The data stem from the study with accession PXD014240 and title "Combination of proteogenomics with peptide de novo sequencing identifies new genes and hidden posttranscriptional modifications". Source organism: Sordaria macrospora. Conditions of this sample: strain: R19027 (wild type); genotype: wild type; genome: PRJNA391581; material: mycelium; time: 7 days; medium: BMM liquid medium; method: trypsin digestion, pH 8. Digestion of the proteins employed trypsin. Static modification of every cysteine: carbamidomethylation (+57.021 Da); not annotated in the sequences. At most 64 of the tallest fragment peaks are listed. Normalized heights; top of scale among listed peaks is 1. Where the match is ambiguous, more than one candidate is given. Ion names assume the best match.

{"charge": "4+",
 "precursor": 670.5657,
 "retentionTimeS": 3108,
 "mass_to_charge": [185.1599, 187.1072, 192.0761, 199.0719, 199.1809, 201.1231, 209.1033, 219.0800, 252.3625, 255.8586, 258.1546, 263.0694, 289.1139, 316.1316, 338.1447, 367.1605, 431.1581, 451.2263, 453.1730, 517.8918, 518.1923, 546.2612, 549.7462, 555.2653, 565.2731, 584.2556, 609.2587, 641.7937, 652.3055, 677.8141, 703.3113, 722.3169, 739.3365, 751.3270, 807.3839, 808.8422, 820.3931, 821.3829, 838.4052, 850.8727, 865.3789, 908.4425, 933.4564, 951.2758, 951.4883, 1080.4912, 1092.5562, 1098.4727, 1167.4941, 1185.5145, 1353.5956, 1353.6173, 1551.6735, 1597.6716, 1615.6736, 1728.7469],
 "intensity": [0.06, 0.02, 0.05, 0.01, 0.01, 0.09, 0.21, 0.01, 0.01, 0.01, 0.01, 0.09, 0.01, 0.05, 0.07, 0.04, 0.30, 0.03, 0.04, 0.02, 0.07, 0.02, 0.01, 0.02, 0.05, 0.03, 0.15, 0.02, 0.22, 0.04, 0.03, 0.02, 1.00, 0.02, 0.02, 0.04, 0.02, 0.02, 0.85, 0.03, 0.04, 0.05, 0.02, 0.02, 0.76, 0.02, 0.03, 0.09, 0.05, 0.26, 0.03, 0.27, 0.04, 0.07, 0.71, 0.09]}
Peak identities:
187.1072	int. VS
209.1033	b2
219.0800	int. MS
263.0694	int. M(+15.99)D
289.1139	int. SSN
316.1316	int. MSP
338.1447	b3
431.1581	int. PAM(+15.99)D
451.2263	y3
453.1730	b4
549.7462	b10++
565.2731	y4
584.2556	b11-H2O++
609.2587	b6
641.7937	b12++
652.3055	y5
722.3169	y6-NH3
739.3365	y6
820.3931	y7-H2O
821.3829	y7-NH3
838.4052	y7
951.4883	y8
1080.4912	b10-H2O
1098.4727	b10
1167.4941	b11-H2O
1185.5145	b11
1353.6173	b13
1551.6735	b15-CH4SO
1597.6716	b15-H2O
1615.6736	b15
1728.7469	b16
Candidate peptides:
* AHEDGVKETMSPAM(+15.99)DILVSSNFER | confident, 99%
Modifications: oxidation on M14
Monoisotopic mass: 2678.2316 Da
Mass error: +0.8 ppm
Bonds covered: 15 of 23
Taxon: Sordaria macrospora
Neutral mass: 2678.234 Da